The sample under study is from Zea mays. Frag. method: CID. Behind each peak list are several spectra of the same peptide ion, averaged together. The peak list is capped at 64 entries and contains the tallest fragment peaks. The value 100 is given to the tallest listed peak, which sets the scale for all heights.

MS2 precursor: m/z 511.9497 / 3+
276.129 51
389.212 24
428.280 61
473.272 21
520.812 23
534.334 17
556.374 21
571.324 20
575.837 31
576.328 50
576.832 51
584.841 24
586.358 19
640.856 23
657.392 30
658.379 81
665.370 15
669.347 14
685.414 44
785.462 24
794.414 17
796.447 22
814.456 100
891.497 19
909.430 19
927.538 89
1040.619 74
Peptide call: SMFQLLEEKPAIK
Match confidence: firm, 99%
Alternative assignments: none in contention
Theoretical neutral mass: 1532.8273 Da
Intensity explained: 76%
Bond coverage: 8 of 12
Residues the ladder does not order: S1-M2, P10-K13
Fragment assignments: 276.129 is int FQ, 389.212 is int FQL, 428.280 is y4, 520.812 is y9++, 556.374 is y5, 575.837 is y10-H2O++, 576.328 is y10-NH3++, 576.832 is y10-NH3++ iso1, 584.841 is y10++, 658.379 is y11++, 685.414 is y6, 796.447 is y7-H2O, 814.456 is y7, 927.538 is y8, 1040.619 is y9